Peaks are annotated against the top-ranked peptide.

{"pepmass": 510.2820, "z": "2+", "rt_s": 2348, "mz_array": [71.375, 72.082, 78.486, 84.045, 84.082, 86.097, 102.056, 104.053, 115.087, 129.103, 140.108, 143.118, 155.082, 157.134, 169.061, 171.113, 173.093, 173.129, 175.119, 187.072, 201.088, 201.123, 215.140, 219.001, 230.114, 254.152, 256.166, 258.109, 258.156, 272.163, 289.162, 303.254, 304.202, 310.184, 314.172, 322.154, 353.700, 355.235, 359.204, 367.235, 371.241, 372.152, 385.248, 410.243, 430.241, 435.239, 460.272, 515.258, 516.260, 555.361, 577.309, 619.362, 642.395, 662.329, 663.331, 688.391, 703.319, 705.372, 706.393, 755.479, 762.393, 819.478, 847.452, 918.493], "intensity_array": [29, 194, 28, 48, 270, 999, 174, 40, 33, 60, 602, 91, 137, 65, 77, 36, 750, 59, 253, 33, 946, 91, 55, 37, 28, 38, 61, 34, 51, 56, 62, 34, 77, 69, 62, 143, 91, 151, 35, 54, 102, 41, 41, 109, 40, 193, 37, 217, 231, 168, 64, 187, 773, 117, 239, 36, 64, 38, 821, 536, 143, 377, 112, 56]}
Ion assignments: imm(E-H2O) = 84.05 | imm(L/I) = 86.10 | imm(E) = 102.06 | imm(M) = 104.05 | a2 = 173.09 | int IS-CO = 173.13 | y1 = 175.12 | b2 = 201.09 | int IS = 201.12 | int SK[+56.0262]-H2O = 254.15 | y2-CH4SO = 258.16 | int SK[+56.0262] = 272.16 | y4²⁺ = 310.18 | b3 = 314.17 | y2 = 322.15 | y5²⁺ = 353.70 | int ISK[+56.0262]-H2O = 367.24 | y3-CH4SO = 371.24 | int ISK[+56.0262] = 385.25 | y6²⁺ = 410.24 | y3 = 435.24 | y4-CH4SO = 555.36 | y4 = 619.36 | y5-CH4SO = 642.40 | y5 = 706.39 | y6-CH4SO = 755.48 | y6 = 819.48
Match: AEISK[+56.0262]IM[+15.9949]R (prob. 90%)
Modifications: propionylation on K5 and oxidation on M7; Precursor mass error: +1.3 ppm; Protein match: OCIA domain-containing protein 2 (OCIAD2, Q56VL3); Species: Homo sapiens; Neutral mass: 1018.549 Da

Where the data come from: Taxon: Homo sapiens. Conditions of this sample: strain: U2OS; material: cells (histone gel bands from total extract). The protease here was trypsin. For these measurements the instrument was Q Exactive HF and fragmentation was done by HCD.